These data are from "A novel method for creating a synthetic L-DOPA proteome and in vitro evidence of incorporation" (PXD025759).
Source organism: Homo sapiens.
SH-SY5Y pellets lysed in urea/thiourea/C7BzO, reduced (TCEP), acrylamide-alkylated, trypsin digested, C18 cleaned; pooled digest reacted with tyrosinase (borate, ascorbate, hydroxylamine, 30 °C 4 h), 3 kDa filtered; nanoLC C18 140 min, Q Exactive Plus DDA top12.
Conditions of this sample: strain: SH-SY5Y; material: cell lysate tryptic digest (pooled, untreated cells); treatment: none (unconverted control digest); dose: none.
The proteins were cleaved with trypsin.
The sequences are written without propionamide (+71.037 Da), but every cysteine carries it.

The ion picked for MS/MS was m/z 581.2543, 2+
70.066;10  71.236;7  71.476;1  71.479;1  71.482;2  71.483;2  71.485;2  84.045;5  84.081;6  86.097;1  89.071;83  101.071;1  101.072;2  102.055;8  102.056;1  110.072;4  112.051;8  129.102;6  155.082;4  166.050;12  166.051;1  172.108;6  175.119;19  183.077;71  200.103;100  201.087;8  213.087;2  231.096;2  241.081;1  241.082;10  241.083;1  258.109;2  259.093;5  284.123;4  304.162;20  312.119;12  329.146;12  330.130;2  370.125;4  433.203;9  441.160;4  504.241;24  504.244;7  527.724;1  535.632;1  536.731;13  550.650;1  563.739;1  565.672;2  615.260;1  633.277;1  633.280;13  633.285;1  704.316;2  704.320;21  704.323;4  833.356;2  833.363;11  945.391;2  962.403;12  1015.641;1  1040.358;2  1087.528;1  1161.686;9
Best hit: AQEEAEAEER (99%)
Modified residues: none | Error: -0.4 ppm | Cleavages seen: 8 of 9 | Protein match: Neurosecretory protein VGF (VGF, O15240) | Position in protein: 586-595 | Stretches of unproven order: A1-Q2
Peak labels: 84.05 (immonium E-H2O); 101.07 (immonium Q); 102.06 (immonium E); 172.11 (a2); 175.12 (y1); 183.08 (b2-NH3); 200.10 (b2); 201.09 (internal-EA); 231.10 (internal-EE-CO); 241.08 (internal-EE-H2O); 258.11 (internal-QE); 259.09 (internal-EE); 304.16 (y2); 312.12 (b3-NH3); 329.15 (b3); 330.13 (internal-EEA); 433.20 (y3); 441.16 (b4-NH3); 504.24 (y4); 536.73 (y9-H2O++); 633.29 (y5); 704.32 (y6); 833.36 (y7); 962.40 (y8)